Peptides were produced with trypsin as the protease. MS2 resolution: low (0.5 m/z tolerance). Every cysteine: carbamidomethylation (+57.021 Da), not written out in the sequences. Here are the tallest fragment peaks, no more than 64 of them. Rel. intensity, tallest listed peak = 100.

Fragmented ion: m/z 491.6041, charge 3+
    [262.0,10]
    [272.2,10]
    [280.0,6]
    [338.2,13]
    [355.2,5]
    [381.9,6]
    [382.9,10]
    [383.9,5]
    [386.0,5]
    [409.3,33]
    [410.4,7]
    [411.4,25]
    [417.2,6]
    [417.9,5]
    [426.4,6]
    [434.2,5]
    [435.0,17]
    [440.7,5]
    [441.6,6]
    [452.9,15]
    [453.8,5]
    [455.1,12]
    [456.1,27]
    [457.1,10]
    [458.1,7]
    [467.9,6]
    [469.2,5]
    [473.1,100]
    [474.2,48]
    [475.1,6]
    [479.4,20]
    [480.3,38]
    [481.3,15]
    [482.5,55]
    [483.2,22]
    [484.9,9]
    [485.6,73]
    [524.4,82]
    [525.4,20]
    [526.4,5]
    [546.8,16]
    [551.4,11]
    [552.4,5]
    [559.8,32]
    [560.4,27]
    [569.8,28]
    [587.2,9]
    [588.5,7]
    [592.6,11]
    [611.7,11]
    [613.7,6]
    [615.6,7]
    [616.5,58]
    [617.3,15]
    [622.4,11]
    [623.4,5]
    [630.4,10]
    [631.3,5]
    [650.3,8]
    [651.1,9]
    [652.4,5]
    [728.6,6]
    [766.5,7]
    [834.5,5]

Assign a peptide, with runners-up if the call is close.
QLLAAPDAAAAAHPR
Confidence: confident, 99%

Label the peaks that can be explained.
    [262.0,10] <?>
    [272.2,10] <y2>
    [280.0,6] <?>
    [338.2,13] <?>
    [355.2,5] <?>
    [381.9,6] <?>
    [382.9,10] <y8 2+>
    [383.9,5] <?>
    [386.0,5] <?>
    [409.3,33] <y3>
    [410.4,7] <y3 13C>
    [411.4,25] <y13 3+>
    [417.2,6] <?>
    [417.9,5] <?>
    [426.4,6] <?>
    [434.2,5] <?>
    [435.0,17] <?>
    [440.7,5] <?>
    [441.6,6] <?>
    [452.9,15] <b10-H2O 2+>
    [453.8,5] <?>
    [455.1,12] <?>
    [456.1,27] <?>
    [457.1,10] <?>
    [458.1,7] <?>
    [467.9,6] <?>
    [469.2,5] <?>
    [473.1,100] <?>
    [474.2,48] <?>
    [475.1,6] <?>
    [479.4,20] <b5-H2O>
    [480.3,38] <y4>
    [481.3,15] <y4 13C>
    [482.5,55] <?>
    [483.2,22] <?>
    [484.9,9] <?>
    [485.6,73] <precursor-H2O 3+>
    [524.4,82] <y11 2+>
    [525.4,20] <?>
    [526.4,5] <?>
    [546.8,16] <?>
    [551.4,11] <y5>
    [552.4,5] <y5 13C>
    [559.8,32] <y12 2+>
    [560.4,27] <?>
    [569.8,28] <?>
    [587.2,9] <?>
    [588.5,7] <?>
    [592.6,11] <?>
    [611.7,11] <?>
    [613.7,6] <?>
    [615.6,7] <?>
    [616.5,58] <y13 2+>
    [617.3,15] <?>
    [622.4,11] <y6>
    [623.4,5] <y6 13C>
    [630.4,10] <?>
    [631.3,5] <?>
    [650.3,8] <?>
    [651.1,9] <?>
    [652.4,5] <?>
    [728.6,6] <?>
    [766.5,7] <?>
    [834.5,5] <?>

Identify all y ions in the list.
y2, y3, y4, y5, y6, y8, y11, y12 and y13.

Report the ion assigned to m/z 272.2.
Identity of m/z 272.2: y2 - the last 2 residues (PR), charge 1+.

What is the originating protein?
Uncharacterized protein (CHLRE_13g587800v5, A0A2K3D0V6), residues 1111 to 1125.

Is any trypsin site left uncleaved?
It has none.